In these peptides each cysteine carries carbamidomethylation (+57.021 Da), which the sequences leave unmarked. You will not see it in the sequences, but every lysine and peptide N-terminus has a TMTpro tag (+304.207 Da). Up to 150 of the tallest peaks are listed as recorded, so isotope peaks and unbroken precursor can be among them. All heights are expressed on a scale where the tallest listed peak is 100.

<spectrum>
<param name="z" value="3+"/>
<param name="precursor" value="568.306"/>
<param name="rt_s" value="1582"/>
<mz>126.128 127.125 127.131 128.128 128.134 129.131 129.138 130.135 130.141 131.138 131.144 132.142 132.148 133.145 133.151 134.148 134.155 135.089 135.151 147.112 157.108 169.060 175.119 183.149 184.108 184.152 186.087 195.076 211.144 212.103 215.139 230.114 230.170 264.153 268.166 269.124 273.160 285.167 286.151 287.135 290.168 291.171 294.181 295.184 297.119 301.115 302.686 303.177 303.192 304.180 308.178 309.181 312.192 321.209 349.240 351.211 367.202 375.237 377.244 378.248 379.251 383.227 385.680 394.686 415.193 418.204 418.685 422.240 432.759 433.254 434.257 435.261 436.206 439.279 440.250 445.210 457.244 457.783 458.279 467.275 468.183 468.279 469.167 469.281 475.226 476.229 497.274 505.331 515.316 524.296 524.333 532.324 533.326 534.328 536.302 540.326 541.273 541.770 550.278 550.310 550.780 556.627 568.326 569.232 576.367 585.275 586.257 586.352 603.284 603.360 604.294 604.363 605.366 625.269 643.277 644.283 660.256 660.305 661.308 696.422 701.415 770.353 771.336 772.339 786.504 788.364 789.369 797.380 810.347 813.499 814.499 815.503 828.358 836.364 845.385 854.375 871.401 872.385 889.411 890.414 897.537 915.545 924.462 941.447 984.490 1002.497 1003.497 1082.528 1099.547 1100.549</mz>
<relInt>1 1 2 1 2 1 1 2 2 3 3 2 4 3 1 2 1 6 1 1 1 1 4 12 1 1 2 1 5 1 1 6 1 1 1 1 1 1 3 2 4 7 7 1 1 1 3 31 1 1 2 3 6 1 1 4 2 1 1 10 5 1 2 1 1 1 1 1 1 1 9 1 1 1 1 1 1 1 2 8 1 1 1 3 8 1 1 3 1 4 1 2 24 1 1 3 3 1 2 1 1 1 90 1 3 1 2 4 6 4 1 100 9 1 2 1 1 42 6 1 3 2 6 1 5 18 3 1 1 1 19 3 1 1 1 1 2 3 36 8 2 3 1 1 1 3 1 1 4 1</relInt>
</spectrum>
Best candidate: EVAPITQGQGDQR [99%]
Backbone bonds with an ion: 12 of 12
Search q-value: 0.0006
Organism: Mus musculus
Order taken from the database: none
Peak annotations: reporter 126.128, reporter 127.125, reporter 127.131, reporter 128.128, reporter 128.134, reporter 129.131, reporter 129.138, reporter 130.135, reporter 130.141, reporter 131.138, reporter 131.144, reporter 132.142, reporter 132.148, reporter 133.145, reporter 133.151, reporter 134.148, reporter 134.155, reporter 135.151, y1-H2O 157.108, y1 175.119, internal PI-CO 183.149, internal PI-CO isotope 184.152, internal QG 186.087, internal PI 211.144, internal TQ-H2O 212.103, internal IT 215.139, internal TQ 230.114, internal VAP 268.166, internal TQG-H2O 269.124, y2-H2O 285.167, y2-NH3 286.151, internal TQG 287.135, internal PIT-H2O 294.181, internal PIT-H2O isotope 295.184, internal QGD 301.115, y2 303.177, y2 isotope 304.180, internal PIT 312.192, internal APIT 383.227, y7-H2O++ 385.680, y7++ 394.686, internal TQGQ 415.193, y3 418.204, b1 434.257, b1 isotope 435.261, y8-H2O++ 436.206, internal PITQ 440.250, y8++ 445.210, y4 475.226, y4 isotope 476.229, internal PITQG 497.274, a2 505.331, b2-H2O 515.316, b2 533.326, b2 isotope 534.328, y10-H2O++ 541.273, y10-H2O++ isotope 541.770, y10++ 550.278, y10++ isotope 550.780, a3 576.367, y5-H2O 585.275, y5-NH3 586.257, b3-H2O 586.352, y5 603.284, b3 604.363, b3 isotope 605.366, y6-NH3 643.277, y6-NH3 isotope 644.283, y6 660.305, y6 isotope 661.308, b4 701.415, y7-H2O 770.353, y7-NH3 771.336, y7-NH3 isotope 772.339, a5 786.504, y7 788.364, y7 isotope 789.369, b5 814.499, b5 isotope 815.503, y8-H2O 871.401, y8-NH3 872.385, y8 889.411, y8 isotope 890.414, b6-H2O 897.537, b6 915.545, y9-H2O 984.490, y9 1002.497, y9 isotope 1003.497, y10-NH3 1082.528, y10 1099.547, y10 isotope 1100.549

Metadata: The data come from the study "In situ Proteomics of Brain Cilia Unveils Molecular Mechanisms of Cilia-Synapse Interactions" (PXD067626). The sample derives from Mus musculus. Conditions of this sample: extract: streptavidin-enriched biotinylated proteins; fraction: fraction 3. Proteolysis was carried out with trypsin. MS/MS fragmentation: HCD.